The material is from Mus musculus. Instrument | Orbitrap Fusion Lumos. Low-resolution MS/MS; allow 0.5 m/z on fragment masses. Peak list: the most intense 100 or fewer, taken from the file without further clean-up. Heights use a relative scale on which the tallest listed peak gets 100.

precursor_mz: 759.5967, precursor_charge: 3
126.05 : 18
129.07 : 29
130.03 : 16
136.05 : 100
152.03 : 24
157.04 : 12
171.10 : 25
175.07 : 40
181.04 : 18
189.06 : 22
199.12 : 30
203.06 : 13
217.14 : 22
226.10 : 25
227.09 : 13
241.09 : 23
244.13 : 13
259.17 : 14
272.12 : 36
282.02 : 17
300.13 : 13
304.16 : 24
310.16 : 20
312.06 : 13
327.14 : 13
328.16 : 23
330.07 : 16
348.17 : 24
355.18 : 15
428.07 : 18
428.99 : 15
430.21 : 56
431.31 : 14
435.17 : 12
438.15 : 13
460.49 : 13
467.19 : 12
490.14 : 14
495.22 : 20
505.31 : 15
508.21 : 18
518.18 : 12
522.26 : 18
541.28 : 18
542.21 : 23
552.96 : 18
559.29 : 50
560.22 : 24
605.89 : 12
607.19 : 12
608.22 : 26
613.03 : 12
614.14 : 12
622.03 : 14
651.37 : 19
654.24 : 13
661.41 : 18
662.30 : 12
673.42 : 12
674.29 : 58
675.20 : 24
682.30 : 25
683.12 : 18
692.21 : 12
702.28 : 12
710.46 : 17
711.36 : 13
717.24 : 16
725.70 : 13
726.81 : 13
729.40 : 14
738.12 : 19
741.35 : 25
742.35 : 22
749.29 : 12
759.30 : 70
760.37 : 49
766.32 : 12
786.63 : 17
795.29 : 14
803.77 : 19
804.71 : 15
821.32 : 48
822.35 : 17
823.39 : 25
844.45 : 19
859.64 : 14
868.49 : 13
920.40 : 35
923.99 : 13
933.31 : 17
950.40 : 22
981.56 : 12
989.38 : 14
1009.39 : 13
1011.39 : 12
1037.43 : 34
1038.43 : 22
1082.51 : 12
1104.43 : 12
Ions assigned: 175.07: y1+ +R; 304.16: y2+ +E; 217.14: b2+ +ES; 430.21: y4-H3PO4+; 559.29: y5-H3PO4+; 674.29: y6-H3PO4+; 821.32: y7-H3PO4+; 950.40: y8-H3PO4+; 199.12: b2-H2O+; 328.16: b3-H2O+; 189.06: a2+; 431.31: y4-H3PO4+ 13C; 560.22: y5-H3PO4+ 13C; 675.20: y6-H3PO4+ 13C; 822.35: y7-H3PO4+ 13C
Peptide call: ESEENET(+79.97)DKSEFDEGS(+79.97)ER, probability 0.45; alternatively ESEENETDKS(+79.97)EFDEGS(+79.97)ER, probability 0.30; alternatively ES(+79.97)EENETDKSEFDEGS(+79.97)ER, probability 0.20
These differ only in where the modification sits.
Protein match: 17S U2 SnRNP complex component HTATSF1 (Htatsf1, Q8BGC0) | Protein positions: 589-606 | Taxon: Mus musculus | Observed mass: 2275.768 Da